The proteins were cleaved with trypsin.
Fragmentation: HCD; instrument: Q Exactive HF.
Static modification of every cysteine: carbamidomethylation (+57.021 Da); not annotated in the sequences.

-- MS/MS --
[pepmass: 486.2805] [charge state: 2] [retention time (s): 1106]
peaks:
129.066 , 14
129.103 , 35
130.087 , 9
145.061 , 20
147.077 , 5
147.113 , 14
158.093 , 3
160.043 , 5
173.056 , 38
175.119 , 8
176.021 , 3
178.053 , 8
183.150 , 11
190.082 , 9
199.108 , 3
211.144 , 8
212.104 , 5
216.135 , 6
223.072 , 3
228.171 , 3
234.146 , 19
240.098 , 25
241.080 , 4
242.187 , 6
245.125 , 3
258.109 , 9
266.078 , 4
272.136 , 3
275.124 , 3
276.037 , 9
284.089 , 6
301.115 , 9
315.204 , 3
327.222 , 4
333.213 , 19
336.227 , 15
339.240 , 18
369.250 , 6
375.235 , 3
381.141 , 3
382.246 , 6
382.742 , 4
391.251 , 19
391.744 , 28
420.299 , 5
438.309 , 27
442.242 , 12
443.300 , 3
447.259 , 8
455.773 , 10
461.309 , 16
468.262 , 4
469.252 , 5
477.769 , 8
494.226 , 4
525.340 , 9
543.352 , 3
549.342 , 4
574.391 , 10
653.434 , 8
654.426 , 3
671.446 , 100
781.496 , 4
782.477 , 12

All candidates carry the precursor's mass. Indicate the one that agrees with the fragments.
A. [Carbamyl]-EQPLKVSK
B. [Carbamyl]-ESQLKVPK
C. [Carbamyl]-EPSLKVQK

A fits best.

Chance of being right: 90%
What each peak is:
129.103,y(1)-H2O
130.087,y(1)-NH3
145.061,a(1)
147.113,y(1)
173.056,b(1)
183.150,int(PL-CO)
211.144,int(PL)
216.135,y(2)-H2O
228.171,int(KV)
234.146,y(2)
242.187,int(LK)
284.089,b(2)-NH3
301.115,b(2)
315.204,y(3)-H2O
327.222,y(6)-H2O^2
333.213,y(3)
336.227,y(6)^2
339.240,int(PLK)
381.141,b(3)-NH3
391.251,y(7)-H2O^2
391.744,y(7)-NH3^2
438.309,int(PLKV)
443.300,y(4)-H2O
461.309,y(4)
477.769,precursor-NH3^2
494.226,b(4)-NH3
525.340,int(PLKVS)
574.391,y(5)
653.434,y(6)-H2O
654.426,y(6)-NH3
671.446,y(6)
781.496,y(7)-H2O
782.477,y(7)-NH3